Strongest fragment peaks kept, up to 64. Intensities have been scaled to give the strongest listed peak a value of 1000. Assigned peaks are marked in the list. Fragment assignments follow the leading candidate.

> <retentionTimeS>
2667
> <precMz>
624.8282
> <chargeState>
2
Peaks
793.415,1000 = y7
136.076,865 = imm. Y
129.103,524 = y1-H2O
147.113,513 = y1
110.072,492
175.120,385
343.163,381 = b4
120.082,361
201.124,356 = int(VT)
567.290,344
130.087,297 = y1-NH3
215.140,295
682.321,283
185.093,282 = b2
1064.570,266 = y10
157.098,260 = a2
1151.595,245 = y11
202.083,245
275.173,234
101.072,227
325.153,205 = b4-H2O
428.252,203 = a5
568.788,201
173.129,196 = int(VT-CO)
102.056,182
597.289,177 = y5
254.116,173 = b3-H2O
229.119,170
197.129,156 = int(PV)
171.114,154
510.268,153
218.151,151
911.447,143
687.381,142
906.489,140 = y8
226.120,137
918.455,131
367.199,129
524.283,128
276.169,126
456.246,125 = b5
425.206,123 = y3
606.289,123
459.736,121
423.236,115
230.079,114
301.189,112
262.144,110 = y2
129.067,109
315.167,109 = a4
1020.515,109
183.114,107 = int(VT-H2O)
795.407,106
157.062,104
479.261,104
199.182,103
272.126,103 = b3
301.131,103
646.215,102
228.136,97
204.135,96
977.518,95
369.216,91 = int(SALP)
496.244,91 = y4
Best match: PSSALPVTAYDK
How sure: 99%
Calculated monoisotopic mass: 1247.6398 Da | Mass error: +1.7 ppm | Matched intensity: 52% | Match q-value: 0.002 | Species: Homo sapiens | Measured neutral mass: 1247.642 Da | Order not fixed by the main ion series: P6-V7

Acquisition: Sample organism: Homo sapiens. Sample conditions: strain: U-2 OS; material: cells. For digestion, trypsin was used. Mass spectrometer: Q Exactive HF. Fragmentation method: HCD.